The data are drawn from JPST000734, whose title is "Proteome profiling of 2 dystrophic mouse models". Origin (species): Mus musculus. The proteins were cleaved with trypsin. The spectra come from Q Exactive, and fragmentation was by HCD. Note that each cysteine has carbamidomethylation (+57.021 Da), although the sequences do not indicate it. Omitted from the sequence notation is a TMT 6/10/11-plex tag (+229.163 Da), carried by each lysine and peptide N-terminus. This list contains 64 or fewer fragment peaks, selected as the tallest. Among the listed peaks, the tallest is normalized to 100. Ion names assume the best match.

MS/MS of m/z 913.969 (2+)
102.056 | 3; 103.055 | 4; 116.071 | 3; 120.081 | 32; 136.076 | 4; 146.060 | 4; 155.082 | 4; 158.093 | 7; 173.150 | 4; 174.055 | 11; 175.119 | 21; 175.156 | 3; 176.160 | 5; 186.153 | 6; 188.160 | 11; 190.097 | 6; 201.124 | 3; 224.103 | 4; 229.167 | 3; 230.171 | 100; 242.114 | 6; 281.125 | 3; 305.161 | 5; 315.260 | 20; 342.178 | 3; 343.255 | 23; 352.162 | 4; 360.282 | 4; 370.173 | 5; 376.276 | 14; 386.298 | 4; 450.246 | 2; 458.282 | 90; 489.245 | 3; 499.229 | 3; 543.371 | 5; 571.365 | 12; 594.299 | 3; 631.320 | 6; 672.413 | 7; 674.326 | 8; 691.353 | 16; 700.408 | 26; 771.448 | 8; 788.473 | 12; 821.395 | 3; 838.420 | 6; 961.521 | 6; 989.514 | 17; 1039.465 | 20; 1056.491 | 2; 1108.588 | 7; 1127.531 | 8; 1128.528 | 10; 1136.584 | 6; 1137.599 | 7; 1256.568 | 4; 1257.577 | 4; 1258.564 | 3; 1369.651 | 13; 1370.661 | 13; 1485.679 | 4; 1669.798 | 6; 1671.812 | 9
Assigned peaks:
ion	m/z
y1 +R	175.12
y4 +GAF	450.25
y6 +GS	594.30
y7 +P	691.35
y8 +F	838.42
y9 +W(diox)	1056.49
y10 +A	1127.53
y11 +E	1256.57
y12 +L	1369.65
b1 +L	343.26
b2 +D	458.28
b3 +L	571.37
b4 +E	700.41
b5 +A	771.45
b6 +W(diox)	989.51
b7 +F	1136.58
y1-NH3	158.09
y2-NH3	305.16
y7-NH3	674.33
y8-NH3	821.40
y9-NH3	1039.47
a1	315.26
a3	543.37
a4	672.41
a6	961.52
a7	1108.59
int PG	155.08
int PGS-H2O	224.10
int PGS	242.11
int PGSGA	370.17
imm E	102.06
imm F	120.08
intact tag	230.17
y10 iso1	1128.53
y11 iso1	1257.58
y12 iso1	1370.66
Putative peptide: LDLEAW(diox)FPGSGAFR (high)
PTMs: dioxidation on W6; Formula: C82[13C]4H124N19[15N]O24; Calculated monoisotopic mass: 1825.9202 Da